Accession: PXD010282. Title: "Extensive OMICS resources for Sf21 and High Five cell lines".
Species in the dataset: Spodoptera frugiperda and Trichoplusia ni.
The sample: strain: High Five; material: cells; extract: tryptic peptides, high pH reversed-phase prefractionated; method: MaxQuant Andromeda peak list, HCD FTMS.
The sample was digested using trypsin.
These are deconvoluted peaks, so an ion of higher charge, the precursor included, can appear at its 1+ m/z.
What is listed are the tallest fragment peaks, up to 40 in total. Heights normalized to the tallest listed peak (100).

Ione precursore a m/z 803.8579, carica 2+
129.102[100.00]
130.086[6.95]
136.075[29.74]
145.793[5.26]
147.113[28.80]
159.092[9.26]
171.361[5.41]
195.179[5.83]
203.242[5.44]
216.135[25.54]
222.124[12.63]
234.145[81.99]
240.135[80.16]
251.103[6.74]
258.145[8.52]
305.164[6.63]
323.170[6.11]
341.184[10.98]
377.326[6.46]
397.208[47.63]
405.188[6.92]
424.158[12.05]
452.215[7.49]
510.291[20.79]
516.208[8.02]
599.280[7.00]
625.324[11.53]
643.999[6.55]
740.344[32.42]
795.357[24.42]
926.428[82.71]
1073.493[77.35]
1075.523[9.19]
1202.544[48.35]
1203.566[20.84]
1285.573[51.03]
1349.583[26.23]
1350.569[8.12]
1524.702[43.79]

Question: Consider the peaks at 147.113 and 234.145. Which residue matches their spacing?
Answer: The interval measures 87.032 and matches serine (S), residue mass 87.032.

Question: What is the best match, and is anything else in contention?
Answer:
  EKM[Oxidation]EFWDDLYSK [firm, 99%]

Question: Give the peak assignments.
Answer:
129.10 → y1-H2O
130.09 → y1-NH3
136.08 → imm Y
147.11 → y1
159.09 → imm W
216.14 → y2-H2O
234.15 → y2
240.14 → b2-H2O
251.10 → internal YS
258.15 → b2
341.18 → b3-CH4SO
397.21 → y3
405.19 → b3
510.29 → y4
516.21 → b4-H2O
625.32 → y5
740.34 → y6
795.36 → prec-NH3^2
926.43 → y7
1073.49 → y8
1202.54 → y9
1285.57 → y10-CH4SO
1349.58 → y10

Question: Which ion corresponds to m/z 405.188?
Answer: That's b3 at m/z 405.188, in other words the first 3 residues (EKM), charge 1+.

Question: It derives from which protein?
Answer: Juvenile hormone esterase-like isoform X1 (LOC113498447, A0A7E5W0T6, Trichoplusia ni), residues 525 to 536.

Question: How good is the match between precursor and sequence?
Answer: The deviation from the calculated m/z of 803.8583 is -0.5 ppm.

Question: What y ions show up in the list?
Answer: y1, y2, y3, y4, y5, y6, y7, y8, y9 and y10.